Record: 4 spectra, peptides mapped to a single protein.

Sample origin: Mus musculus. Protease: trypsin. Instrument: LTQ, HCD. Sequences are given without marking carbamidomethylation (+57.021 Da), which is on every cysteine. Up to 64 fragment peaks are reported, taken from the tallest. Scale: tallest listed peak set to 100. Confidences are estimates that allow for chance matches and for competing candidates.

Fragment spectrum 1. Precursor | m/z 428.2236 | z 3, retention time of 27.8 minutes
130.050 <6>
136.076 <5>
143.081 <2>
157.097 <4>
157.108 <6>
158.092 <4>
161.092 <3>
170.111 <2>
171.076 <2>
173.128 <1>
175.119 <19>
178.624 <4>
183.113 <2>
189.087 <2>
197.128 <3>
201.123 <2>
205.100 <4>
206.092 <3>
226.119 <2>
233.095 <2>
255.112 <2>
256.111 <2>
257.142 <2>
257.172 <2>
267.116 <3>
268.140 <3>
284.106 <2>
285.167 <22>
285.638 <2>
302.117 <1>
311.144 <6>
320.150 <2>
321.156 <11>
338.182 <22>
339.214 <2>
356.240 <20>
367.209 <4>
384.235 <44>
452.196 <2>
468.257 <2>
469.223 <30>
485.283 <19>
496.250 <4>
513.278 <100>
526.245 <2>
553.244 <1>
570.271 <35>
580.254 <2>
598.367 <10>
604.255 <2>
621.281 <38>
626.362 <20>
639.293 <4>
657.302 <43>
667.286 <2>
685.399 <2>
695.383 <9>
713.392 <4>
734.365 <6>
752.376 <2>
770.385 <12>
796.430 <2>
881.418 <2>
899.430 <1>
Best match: RQVELSTMYR (99%)
Identified fragments: imm Y at 136.076, y1-H2O at 157.108, y1-NH3 at 158.092, int. ST-CO at 161.092, int. ST-H2O at 171.076, int. LS-CO at 173.128, y1 at 175.119, int. LS-H2O at 183.113, int. ST at 189.087, int. LS at 201.123, int. TM-CO at 205.100, int. TM at 233.095, b4++ at 257.142, a2 at 257.172, b2-NH3 at 268.140, b2 at 285.167, y4++ at 285.638, y5-H2O++ at 320.150, y2-NH3 at 321.156, y2 at 338.182, a3 at 356.240, b3-NH3 at 367.209, b3 at 384.235, y3-NH3 at 452.196, y3 at 469.223, a4 at 485.283, b4-NH3 at 496.250, b4 at 513.278, y4-NH3 at 553.244, y4 at 570.271, a5 at 598.367, b5 at 626.362, y5-H2O at 639.293, y5 at 657.302, a6 at 685.399, b6-H2O at 695.383, b6 at 713.392, y6-H2O at 752.376, y6 at 770.385, b7-H2O at 796.430, y7-H2O at 881.418, y7 at 899.430

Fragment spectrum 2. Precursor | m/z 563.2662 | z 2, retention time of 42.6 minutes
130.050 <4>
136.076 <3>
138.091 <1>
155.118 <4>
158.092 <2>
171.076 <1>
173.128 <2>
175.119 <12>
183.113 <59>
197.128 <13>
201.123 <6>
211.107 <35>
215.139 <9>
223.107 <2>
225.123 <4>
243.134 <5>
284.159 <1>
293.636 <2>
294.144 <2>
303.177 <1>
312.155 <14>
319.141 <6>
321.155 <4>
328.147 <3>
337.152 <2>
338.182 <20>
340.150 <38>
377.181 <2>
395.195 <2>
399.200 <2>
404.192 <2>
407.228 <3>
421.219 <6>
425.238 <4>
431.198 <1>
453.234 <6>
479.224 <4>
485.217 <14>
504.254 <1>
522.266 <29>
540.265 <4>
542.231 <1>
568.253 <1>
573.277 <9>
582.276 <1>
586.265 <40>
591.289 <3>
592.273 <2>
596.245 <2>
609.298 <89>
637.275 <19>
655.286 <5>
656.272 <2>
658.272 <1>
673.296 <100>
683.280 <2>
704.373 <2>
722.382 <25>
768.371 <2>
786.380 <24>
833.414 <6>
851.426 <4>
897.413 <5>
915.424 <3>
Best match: [Gln->pyro-Glu]-QVELSTM[Oxidation]YR (99%)
Identified fragments: imm Y at 136.076, y1-NH3 at 158.092, int. LS-CO at 173.128, y1 at 175.119, a2 at 183.113, int. LS at 201.123, b2 at 211.107, int. EL-CO at 215.139, int. EL-H2O at 225.123, int. EL at 243.134, y4++ at 293.636, a3 at 312.155, y2-NH3 at 321.155, y5-H2O++ at 328.147, y5++ at 337.152, y2 at 338.182, b3 at 340.150, y3-CH4SO at 421.219, a4 at 425.238, b4 at 453.234, y3 at 485.217, y4-CH4SO at 522.266, b5 at 540.265, y4-H2O at 568.253, y4 at 586.265, y5-CH4SO at 609.298, y5-H2O at 655.286, y5-NH3 at 656.272, y5 at 673.296, y6-CH4SO at 722.382, y6-H2O at 768.371, y6 at 786.380, y7-CH4SO at 851.426, y7-H2O at 897.413, y7 at 915.424

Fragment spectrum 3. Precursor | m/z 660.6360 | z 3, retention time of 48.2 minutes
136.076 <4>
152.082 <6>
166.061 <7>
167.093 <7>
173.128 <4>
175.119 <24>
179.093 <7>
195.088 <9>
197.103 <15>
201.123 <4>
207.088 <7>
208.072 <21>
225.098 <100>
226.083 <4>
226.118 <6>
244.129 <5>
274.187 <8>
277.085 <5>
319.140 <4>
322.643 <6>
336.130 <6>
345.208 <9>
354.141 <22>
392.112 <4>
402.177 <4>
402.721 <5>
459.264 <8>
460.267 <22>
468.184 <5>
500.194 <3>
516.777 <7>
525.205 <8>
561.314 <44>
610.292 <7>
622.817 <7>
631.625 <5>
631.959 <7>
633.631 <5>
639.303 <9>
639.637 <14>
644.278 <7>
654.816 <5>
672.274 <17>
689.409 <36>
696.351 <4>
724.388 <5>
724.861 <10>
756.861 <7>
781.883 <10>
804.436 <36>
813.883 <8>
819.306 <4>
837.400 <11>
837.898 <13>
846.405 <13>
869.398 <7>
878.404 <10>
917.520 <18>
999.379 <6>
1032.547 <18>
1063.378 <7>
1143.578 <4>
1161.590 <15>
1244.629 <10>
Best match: SHENGFM[Oxidation]EDLDKTWVR (99%)
Identified fragments: y1 at 175.119, a2 at 197.103, b2-H2O at 207.088, b2 at 225.098, b4-NH3++ at 226.083, int. DK at 244.129, y2 at 274.187, int. M[Oxidation]E at 277.085, int. NGF at 319.140, b3-H2O at 336.130, y5++ at 345.208, b3 at 354.141, int. M[Oxidation]ED at 392.112, y6++ at 402.721, y7++ at 459.264, y3 at 460.267, b4 at 468.184, y8++ at 516.777, b5 at 525.205, y4 at 561.314, y10-CH4SO++ at 622.817, y15+++ at 631.625, y15+++ iso1 at 631.959, precursor-CH4SO+++ at 639.303, precursor-CH4SO+++ iso1 at 639.637, a6 at 644.278, y10++ at 654.816, b6 at 672.274, y5 at 689.409, y12-CH4SO++ at 724.861, y12++ at 756.861, y13-CH4SO++ at 781.883, y6 at 804.436, y13++ at 813.883, b7 at 819.306, y14-CH4SO++ at 846.405, y14-H2O++ at 869.398, y14++ at 878.404, y7 at 917.520, b9-CH4SO at 999.379, y8 at 1032.547, b9 at 1063.378, y9-H2O at 1143.578, y9 at 1161.590, y10-CH4SO at 1244.629

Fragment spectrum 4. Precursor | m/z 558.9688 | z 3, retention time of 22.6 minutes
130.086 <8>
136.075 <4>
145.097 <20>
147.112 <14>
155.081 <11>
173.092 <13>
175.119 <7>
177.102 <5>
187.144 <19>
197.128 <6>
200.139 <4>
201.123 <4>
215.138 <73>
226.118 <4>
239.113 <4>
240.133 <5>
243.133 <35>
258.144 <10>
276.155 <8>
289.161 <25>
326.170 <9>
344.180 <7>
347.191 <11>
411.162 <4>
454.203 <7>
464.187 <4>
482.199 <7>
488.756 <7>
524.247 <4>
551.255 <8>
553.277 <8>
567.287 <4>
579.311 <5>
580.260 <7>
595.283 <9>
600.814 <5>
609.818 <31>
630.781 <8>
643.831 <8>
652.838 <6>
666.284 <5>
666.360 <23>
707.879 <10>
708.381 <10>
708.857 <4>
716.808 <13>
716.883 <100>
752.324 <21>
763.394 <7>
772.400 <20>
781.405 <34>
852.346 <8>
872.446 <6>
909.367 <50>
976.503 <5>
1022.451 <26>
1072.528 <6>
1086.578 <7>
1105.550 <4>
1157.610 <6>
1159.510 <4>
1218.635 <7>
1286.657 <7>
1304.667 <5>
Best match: LETLLEERESKAEK (99%)
Identified fragments: y1-NH3 at 130.086, y1 at 147.112, int. KA at 200.139, a2 at 215.138, b2 at 243.133, y2-H2O at 258.144, y2 at 276.155, b3-H2O at 326.170, b3 at 344.180, y3 at 347.191, y8++ at 488.756, y9++ at 553.277, b10++ at 600.814, y10++ at 609.818, y11++ at 666.360, y12-H2O++ at 707.879, y12-H2O++ iso1 at 708.381, y12++ at 716.883, y13-H2O++ at 772.400, y13++ at 781.405, y8 at 976.503, y9 at 1105.550, y10 at 1218.635

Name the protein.
Glutamate receptor ionotropic, NMDA 1 (Grin1, P35438).

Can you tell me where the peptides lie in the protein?
LETLLEERESKAEK (180-193), RQVELSTMYR (695-704), QVELSTMYR (696-704), SHENGFMEDLDKTWVR (779-794).

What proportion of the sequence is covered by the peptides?
Out of 938 residues, 40; that is 4%.